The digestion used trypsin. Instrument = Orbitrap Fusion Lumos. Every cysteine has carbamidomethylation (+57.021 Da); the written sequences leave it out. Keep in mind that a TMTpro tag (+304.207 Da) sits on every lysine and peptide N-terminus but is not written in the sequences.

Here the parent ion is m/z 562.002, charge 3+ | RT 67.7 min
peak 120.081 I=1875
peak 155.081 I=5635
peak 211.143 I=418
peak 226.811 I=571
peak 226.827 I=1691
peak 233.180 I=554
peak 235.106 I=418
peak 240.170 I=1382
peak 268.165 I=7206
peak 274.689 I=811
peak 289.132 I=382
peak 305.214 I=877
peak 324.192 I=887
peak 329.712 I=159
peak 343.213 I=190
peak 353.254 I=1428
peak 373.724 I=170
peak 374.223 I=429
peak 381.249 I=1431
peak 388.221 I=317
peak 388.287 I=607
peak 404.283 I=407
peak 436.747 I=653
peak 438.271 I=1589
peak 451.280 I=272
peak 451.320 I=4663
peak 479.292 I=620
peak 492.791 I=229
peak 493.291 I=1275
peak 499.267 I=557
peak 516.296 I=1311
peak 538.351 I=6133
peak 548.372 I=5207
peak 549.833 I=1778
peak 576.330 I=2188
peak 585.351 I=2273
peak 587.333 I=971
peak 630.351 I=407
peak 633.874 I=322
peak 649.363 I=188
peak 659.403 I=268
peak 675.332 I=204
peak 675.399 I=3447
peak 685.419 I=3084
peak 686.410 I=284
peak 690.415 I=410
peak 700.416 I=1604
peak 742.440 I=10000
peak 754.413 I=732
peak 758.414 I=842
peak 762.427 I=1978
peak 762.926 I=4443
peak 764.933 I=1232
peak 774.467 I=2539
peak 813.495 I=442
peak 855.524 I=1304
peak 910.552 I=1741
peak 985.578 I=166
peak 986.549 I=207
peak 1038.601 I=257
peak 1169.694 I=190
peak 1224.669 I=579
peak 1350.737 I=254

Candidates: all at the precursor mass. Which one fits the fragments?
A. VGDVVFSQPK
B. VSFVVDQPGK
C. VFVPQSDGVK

A = VGDVVFSQPK. b and y ions that find a matching peak: 7 for A, 2 for B and 2 for C.

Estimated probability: 99%
Peak annotations:
ion	m/z
Imm-F	120.08
y2++	274.69
cleaved tag	305.21
y4-NH3++	373.72
b1	404.28
y1	451.32
y2	548.37
b3	576.33
y3-NH3	659.40
b4	675.40
b5	774.47